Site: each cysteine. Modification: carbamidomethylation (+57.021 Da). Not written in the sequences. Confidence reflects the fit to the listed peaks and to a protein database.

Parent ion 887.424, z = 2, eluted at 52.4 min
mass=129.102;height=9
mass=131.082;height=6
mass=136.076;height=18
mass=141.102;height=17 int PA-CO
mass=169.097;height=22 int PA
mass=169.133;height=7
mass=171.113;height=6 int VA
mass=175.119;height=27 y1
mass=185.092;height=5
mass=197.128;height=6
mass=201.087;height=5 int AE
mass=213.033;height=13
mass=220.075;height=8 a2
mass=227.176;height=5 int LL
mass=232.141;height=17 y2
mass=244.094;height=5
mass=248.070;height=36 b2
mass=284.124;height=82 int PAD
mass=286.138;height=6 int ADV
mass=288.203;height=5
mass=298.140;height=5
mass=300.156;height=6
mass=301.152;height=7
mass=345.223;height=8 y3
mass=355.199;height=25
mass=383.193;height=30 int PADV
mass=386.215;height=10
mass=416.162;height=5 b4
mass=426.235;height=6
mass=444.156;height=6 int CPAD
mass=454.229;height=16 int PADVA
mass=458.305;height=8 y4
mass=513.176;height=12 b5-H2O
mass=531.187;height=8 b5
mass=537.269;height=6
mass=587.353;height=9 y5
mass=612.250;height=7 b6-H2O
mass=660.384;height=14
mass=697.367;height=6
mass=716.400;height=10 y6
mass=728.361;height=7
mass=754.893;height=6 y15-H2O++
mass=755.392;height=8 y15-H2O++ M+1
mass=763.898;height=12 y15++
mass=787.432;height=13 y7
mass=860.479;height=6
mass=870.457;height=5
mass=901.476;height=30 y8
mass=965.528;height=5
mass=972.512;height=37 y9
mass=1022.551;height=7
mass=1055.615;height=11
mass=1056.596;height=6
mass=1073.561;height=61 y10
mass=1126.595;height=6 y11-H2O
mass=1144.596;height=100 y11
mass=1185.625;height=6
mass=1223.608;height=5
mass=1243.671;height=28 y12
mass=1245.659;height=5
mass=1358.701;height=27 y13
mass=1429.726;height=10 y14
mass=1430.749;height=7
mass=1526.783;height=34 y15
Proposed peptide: SCPADVATANAEELLGR (confidence 0.99)
PTMs: only the fixed ones
Chemical formula: C72H120N22O28S
Calculated mass: 1772.8363 Da
Bonds covered: 15 of 16
Organism: Frankia alni
Order not shown by the fragments: S1-C2

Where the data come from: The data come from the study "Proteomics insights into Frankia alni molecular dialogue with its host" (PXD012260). Sample species: Frankia alni ACN14a. Conditions of this sample: strain: ACN14a. Cleaved with trypsin. Which instrument? Q Exactive.